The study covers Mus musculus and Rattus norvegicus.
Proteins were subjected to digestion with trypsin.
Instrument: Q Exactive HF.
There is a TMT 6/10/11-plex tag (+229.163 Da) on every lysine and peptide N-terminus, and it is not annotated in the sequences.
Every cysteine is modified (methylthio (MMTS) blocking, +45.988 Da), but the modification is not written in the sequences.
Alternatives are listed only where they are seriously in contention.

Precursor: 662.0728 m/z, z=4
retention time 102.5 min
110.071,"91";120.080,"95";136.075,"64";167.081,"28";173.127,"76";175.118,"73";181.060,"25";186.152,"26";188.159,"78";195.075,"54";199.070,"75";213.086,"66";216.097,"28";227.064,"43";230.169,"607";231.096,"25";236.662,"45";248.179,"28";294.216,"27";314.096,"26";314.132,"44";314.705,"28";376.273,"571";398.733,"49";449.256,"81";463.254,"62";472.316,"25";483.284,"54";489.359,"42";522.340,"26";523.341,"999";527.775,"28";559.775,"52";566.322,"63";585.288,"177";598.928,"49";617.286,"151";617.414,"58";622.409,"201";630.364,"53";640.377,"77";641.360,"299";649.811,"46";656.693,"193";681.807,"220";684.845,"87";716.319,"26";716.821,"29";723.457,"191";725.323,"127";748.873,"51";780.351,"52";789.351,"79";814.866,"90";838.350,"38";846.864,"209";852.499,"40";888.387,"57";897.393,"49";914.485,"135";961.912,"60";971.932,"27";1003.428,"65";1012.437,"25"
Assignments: y2 = 523.341 | intact tag = 230.169 | y1 = 376.273 | b9(2+) = 681.807 | b12(2+) = 846.864 | y3 = 622.409 | y4 = 723.457 | b8(2+) = 617.286 | b10(2+) = 725.323 | F immonium = 120.080 | b11(2+) = 789.351 | internal TE-18 = 213.086 | b15-18(2+) = 1003.428 | b14(2+) = 961.912 | b13-18(2+) = 888.387 | b2-17 = 483.284 | b7(2+) = 559.775 | b11-18(2+) = 780.351 | b13(2+) = 897.393 | y5 = 852.499 | b12-17(2+) = 838.350 | b10-18(2+) iso1 = 716.821 | internal SQ = 216.097 | b10-18(2+) = 716.319 | a2 = 472.316 | internal TE = 231.096 | b15(2+) = 1012.437
Best hit: RNM[+15.9949]VNEEDESQDTETVFK (almost certain)
Monoisotopic mass: 2644.2692 Da | Mass error: -2.7 ppm | Intensity explained: 62% | Bond coverage: 11 of 17 | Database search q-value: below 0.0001 | Order taken from the database: R1-E7